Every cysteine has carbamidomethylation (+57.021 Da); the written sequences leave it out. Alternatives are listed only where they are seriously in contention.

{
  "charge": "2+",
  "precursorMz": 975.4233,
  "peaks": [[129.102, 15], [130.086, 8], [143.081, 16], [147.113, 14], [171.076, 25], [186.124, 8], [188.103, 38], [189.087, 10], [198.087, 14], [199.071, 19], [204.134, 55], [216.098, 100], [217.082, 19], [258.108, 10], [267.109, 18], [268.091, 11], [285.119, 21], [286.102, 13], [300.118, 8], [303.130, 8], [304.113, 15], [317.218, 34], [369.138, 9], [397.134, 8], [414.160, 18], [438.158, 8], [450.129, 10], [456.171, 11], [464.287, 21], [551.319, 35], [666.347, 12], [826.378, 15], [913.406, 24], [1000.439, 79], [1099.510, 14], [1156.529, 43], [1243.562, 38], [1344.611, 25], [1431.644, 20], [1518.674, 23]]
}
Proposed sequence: NTSESSTSGVSSCDSFLGK
Confidence: 0.99
PTMs: only the fixed ones
Chemical formula: C77H124N22O35S
Calculated monoisotopic mass: 1948.8320 Da
Precursor error: +0.0 ppm
Explained intensity: 89%
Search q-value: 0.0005
Stretches of unproven order: N1-T2
What each peak is:
147.113 → y1 +K
204.134 → y2 +G
317.218 → y3 +L
464.287 → y4 +F
551.319 → y5 +S
666.347 → y6 +D
826.378 → y7 +C
913.406 → y8 +S
1000.439 → y9 +S
1099.510 → y10 +V
1156.529 → y11 +G
1243.562 → y12 +S
1344.611 → y13 +T
1431.644 → y14 +S
1518.674 → y15 +S
216.098 → b2 +NT
303.130 → b3 +S
129.102 → y1-H2O
130.086 → y1-NH3
186.124 → y2-H2O
198.087 → b2-H2O
199.071 → b2-NH3
285.119 → b3-H2O
286.102 → b3-NH3
414.160 → b4-H2O
188.103 → a2
171.076 → internal TS-H2O
189.087 → internal TS
217.082 → internal SE
304.113 → internal SES
450.129 → internal SSCD

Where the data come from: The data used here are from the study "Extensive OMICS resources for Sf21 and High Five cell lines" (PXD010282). Species in the dataset: Spodoptera frugiperda and Trichoplusia ni. The protein sample was treated with trypsin for digestion. Charge deconvolution was applied to those fragments whose charge was readable.